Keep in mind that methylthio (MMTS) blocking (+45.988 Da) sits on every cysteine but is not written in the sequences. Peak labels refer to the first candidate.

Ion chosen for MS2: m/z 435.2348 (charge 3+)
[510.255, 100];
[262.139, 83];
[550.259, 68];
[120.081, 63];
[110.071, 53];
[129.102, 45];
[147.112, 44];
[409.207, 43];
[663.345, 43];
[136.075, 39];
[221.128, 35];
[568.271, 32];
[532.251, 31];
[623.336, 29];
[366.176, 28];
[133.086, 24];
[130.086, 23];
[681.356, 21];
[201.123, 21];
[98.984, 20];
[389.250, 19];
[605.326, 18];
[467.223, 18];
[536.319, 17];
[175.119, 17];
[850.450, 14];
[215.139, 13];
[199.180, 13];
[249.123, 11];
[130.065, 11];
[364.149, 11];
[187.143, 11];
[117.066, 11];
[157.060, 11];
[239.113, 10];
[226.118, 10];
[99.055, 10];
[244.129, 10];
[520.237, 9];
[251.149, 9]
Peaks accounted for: {"y1": 147.112, "y2": 262.139, "y3": 409.207, "y4": 510.255, "y5": 623.336, "b3": 366.176, "b4": 467.223, "b5": 568.271, "b6": 681.356, "y1-18": 129.102, "y1-17": 130.086, "y2-18": 244.129, "y5-18": 605.326, "b5-18": 550.259, "b6-18": 663.345, "a2": 201.123, "internal TL-28": 187.143, "internal TL": 215.139, "internal TF-28": 221.128, "internal HT": 239.113, "internal TF": 249.123, "internal LH": 251.149, "internal TFD": 364.149, "imm(H)": 110.071, "imm(F)": 120.081}
Ranking:
1. DLHTTLLTFDK: secure
Precursor mass error: +0.5 ppm
Matched intensity: 77%
Cleavages seen: 8 of 10
Protein match: Exocyst complex component SEC10 (SEC10, Q06245)
Residues: 119-129
Species: Saccharomyces cerevisiae
Precursor neutral mass: 1302.683 Da
Order not fixed by the main ion series: D1-H3

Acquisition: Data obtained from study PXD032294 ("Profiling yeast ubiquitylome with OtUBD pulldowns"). Origin (species): Saccharomyces cerevisiae. The protein sample was treated with trypsin for digestion. The instrument in this experiment was Q Exactive.